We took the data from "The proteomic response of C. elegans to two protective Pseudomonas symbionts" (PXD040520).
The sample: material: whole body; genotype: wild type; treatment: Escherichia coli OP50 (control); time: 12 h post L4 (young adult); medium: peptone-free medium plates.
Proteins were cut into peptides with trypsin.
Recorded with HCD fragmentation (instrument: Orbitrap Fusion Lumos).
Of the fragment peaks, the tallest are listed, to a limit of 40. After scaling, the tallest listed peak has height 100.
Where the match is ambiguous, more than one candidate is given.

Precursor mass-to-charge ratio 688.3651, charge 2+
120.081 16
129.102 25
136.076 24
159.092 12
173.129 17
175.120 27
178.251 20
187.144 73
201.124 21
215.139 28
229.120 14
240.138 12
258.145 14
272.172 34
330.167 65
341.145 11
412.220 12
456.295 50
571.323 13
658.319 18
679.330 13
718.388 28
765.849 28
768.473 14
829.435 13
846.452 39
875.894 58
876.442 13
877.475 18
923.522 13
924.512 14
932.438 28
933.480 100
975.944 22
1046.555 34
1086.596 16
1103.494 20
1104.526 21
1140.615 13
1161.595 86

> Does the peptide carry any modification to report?
No modification to report.

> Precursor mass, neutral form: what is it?
1374.716 Da, from (m/z − 1.00728) × 2.

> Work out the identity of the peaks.
F immonium (120.081); internal LS-CO (173.129); y1 (175.120); a2 (187.144); internal LS (201.124); b2 (215.139); internal LD (229.120); b3 (330.167); y4 (456.295); y5 (571.323); y6 (718.388); y7-NH3 (829.435); y7 (846.452); y8 (933.480); y9 (1046.555); y10 (1161.595)

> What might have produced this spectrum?
* TLDLSQFDAPIR, 99%

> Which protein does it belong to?
tRNA (guanine-N(7)-)-methyltransferase non-catalytic subunit (wdr-4, Q23232), residues 235 to 246.

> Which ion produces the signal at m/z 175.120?
Peak at m/z 175.120, assigned y1: the last residue (R), charge 1+.

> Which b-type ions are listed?
b2 and b3.

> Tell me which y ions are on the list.
y1, y4, y5, y6, y7, y8, y9 and y10.